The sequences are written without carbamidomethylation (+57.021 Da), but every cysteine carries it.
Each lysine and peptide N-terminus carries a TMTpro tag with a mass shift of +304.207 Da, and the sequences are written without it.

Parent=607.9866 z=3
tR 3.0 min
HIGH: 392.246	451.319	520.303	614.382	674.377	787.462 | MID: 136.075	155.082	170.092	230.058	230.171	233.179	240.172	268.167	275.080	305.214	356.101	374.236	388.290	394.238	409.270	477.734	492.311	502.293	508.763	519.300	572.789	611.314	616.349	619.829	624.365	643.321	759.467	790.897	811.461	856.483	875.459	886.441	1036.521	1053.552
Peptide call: SQPGLCNM(+15.99)YK
Confidence: 99%
Runners-up: none in contention
Modifications: oxidation on M8
Formula: C66[13C]14H130N16[15N]4O23S2
Precursor mass error: -1.7 ppm
Matched intensity: 74%
Bond coverage: 7 of 9
Taxon: Homo sapiens
Observed mass: 1820.938 Da
Order not fixed by the main ion series: P3-G4, N7-M8
Fragment assignments: 136.075 -> imm(Y), 155.082 -> int. PG, 268.167 -> int. PGL, 275.080 -> int. CN, 305.214 -> whole tag, 392.246 -> b(1), 451.319 -> y(1), 492.311 -> a(2), 502.293 -> b(2)-H2O, 520.303 -> b(2), 614.382 -> y(2), 674.377 -> b(4), 759.467 -> a(5), 787.462 -> b(5), 811.461 -> y(4)-CH4SO, 875.459 -> y(4)

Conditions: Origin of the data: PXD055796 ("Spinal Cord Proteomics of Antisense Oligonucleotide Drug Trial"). Biological source: Homo sapiens. The sample: run type: fraction series; material: spinal cord tissue; extract: high-pH reversed-phase peptide fraction; fraction: 05. The digesting enzyme was trypsin. The measurements used Orbitrap Astral as the mass spectrometer and HCD for fragmentation.